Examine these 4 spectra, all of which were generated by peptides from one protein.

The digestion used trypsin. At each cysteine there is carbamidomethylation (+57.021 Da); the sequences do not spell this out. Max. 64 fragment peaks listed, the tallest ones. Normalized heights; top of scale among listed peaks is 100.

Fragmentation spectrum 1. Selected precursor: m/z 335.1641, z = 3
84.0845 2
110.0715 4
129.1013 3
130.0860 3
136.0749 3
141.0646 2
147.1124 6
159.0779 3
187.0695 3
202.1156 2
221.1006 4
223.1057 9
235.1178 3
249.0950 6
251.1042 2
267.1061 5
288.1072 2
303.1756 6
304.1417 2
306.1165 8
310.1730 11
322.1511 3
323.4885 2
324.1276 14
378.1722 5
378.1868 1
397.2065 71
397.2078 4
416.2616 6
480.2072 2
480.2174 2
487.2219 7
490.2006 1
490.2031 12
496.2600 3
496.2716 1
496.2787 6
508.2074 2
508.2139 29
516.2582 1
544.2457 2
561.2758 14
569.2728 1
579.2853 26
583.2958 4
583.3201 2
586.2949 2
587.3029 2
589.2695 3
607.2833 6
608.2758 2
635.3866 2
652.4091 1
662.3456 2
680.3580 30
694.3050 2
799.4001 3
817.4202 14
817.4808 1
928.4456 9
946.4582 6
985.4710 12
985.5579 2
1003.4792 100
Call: GEHPSVSYK, confident
Peaks accounted for: 147.11 is y(1); 310.17 is y(2); 397.21 is y(3); 496.28 is y(4); 583.32 is y(5); 680.36 is y(6); 817.42 is y(7); 946.46 is y(8); 187.07 is b(2); 324.13 is b(3); 508.21 is b(5); 607.28 is b(6); 304.14 is b(6)^2+; 694.31 is b(7); 129.10 is y(1)-H2O; 130.09 is y(1)-NH3; 662.35 is y(6)-H2O; 799.40 is y(7)-H2O; 928.45 is y(8)-H2O; 306.12 is b(3)-H2O; 490.20 is b(5)-H2O; 589.27 is b(6)-H2O; 159.08 is a(2); 480.22 is a(5); 579.29 is a(6); 1003.48 is prec; 322.15 is int(HPS); 110.07 is immonium H; 136.07 is immonium Y

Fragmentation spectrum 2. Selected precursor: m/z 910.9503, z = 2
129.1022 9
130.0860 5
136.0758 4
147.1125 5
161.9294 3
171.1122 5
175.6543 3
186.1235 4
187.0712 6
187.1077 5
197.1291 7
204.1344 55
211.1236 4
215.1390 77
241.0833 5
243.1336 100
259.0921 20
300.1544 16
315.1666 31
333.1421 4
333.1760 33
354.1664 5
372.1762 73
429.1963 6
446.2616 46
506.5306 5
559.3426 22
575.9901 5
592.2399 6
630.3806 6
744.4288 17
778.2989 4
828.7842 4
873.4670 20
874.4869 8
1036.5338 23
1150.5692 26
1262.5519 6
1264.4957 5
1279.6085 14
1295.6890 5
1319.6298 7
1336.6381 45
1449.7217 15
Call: IEELGENYENAIIEGK, confident
Peaks accounted for: 147.11 is y(1); 204.13 is y(2); 333.18 is y(3); 446.26 is y(4); 559.34 is y(5); 630.38 is y(6); 744.43 is y(7); 873.47 is y(8); 1036.53 is y(9); 1150.57 is y(10); 1279.61 is y(11); 1336.64 is y(12); 1449.72 is y(13); 243.13 is b(2); 372.18 is b(3); 1262.55 is b(11); 129.10 is y(1)-H2O; 130.09 is y(1)-NH3; 186.12 is y(2)-H2O; 187.11 is y(2)-NH3; 315.17 is y(3)-H2O; 354.17 is b(3)-H2O; 215.14 is a(2); 171.11 is int(LG); 187.07 is int(GE); 241.08 is int(EE-H2O); 259.09 is int(EE); 300.15 is int(ELG); 429.20 is int(EELG); 136.08 is immonium Y

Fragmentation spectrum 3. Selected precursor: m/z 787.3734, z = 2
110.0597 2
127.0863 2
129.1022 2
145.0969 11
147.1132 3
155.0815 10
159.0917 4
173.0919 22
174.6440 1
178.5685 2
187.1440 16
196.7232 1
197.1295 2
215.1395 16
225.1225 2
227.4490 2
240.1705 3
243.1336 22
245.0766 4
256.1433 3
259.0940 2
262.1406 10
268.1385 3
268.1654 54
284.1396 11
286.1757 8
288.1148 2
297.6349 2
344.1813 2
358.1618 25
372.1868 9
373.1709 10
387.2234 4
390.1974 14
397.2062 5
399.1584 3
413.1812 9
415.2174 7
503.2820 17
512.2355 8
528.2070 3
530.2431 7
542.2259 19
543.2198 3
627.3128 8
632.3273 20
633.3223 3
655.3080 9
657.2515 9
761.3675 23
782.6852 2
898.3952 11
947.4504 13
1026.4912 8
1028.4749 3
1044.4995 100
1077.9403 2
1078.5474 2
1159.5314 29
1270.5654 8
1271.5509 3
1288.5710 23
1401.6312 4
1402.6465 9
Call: ATIEDPWEEIQDK, confident
Peaks accounted for: 147.11 is y(1); 262.14 is y(2); 390.20 is y(3); 503.28 is y(4); 632.33 is y(5); 761.37 is y(6); 947.45 is y(7); 1044.50 is y(8); 1159.53 is y(9); 1288.57 is y(10); 1401.63 is y(11); 173.09 is b(2); 286.18 is b(3); 415.22 is b(4); 530.24 is b(5); 129.10 is y(1)-H2O; 372.19 is y(3)-H2O; 373.17 is y(3)-NH3; 1026.49 is y(8)-H2O; 1270.57 is y(10)-H2O; 1271.55 is y(10)-NH3; 155.08 is b(2)-H2O; 268.17 is b(3)-H2O; 397.21 is b(4)-H2O; 512.24 is b(5)-H2O; 145.10 is a(2); 387.22 is a(4); 187.14 is int(TI-CO); 197.13 is int(TI-H2O); 215.14 is int(TI); 225.12 is int(IE-H2O); 243.13 is int(IE); 245.08 is int(ED); 256.14 is int(PW-CO); 259.09 is int(EE); 284.14 is int(PW); 344.18 is int(TIE); 358.16 is int(IED); 413.18 is int(PWE); 528.21 is int(EDPW); 542.23 is int(PWEE); 655.31 is int(PWEEI); 159.09 is immonium W

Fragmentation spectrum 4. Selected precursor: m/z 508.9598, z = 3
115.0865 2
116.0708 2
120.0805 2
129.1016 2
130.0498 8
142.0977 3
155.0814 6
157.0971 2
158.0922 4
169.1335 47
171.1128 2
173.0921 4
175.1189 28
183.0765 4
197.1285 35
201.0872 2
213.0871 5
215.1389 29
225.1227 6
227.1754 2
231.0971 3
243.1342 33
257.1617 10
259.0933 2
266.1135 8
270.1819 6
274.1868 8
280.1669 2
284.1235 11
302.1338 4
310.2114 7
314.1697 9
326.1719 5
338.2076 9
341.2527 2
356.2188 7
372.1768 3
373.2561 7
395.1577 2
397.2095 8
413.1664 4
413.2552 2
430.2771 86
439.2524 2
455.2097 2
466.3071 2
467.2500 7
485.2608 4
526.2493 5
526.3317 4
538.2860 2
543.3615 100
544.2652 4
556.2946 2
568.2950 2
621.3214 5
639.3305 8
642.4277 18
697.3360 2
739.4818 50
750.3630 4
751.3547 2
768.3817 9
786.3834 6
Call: ELLEATEPVLGVVR, confident
Peaks accounted for: 175.12 is y(1); 274.19 is y(2); 373.26 is y(3); 430.28 is y(4); 543.36 is y(5); 642.43 is y(6); 739.48 is y(7); 243.13 is b(2); 356.22 is b(3); 485.26 is b(4); 556.29 is b(5); 786.38 is b(7); 158.09 is y(1)-NH3; 257.16 is y(2)-NH3; 413.26 is y(4)-NH3; 526.33 is y(5)-NH3; 225.12 is b(2)-H2O; 338.21 is b(3)-H2O; 467.25 is b(4)-H2O; 538.29 is b(5)-H2O; 639.33 is b(6)-H2O; 768.38 is b(7)-H2O; 215.14 is a(2); 129.10 is int(GV-CO); 155.08 is int(AT-H2O); 157.10 is int(GV); 169.13 is int(PV-CO); 171.11 is int(LG); 173.09 is int(AT); 183.08 is int(EA-H2O); 197.13 is int(PV); 201.09 is int(EA); 213.09 is int(TE-H2O); 227.18 is int(LL); 231.10 is int(TE); 270.18 is int(VLG); 284.12 is int(EAT-H2O); 302.13 is int(EAT); 310.21 is int(PVL); 314.17 is int(LEA); 326.17 is int(EPV); 439.25 is int(EPVL)

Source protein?
Small ribosomal subunit protein bS1 (rpsA, P56008, Helicobacter pylori).

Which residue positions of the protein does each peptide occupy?
GEHPSVSYK (91-99), IEELGENYENAIIEGK (111-126), ELLEATEPVLGVVR (199-212), ATIEDPWEEIQDK (273-285).

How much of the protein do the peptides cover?
52 of 556 residues (9%).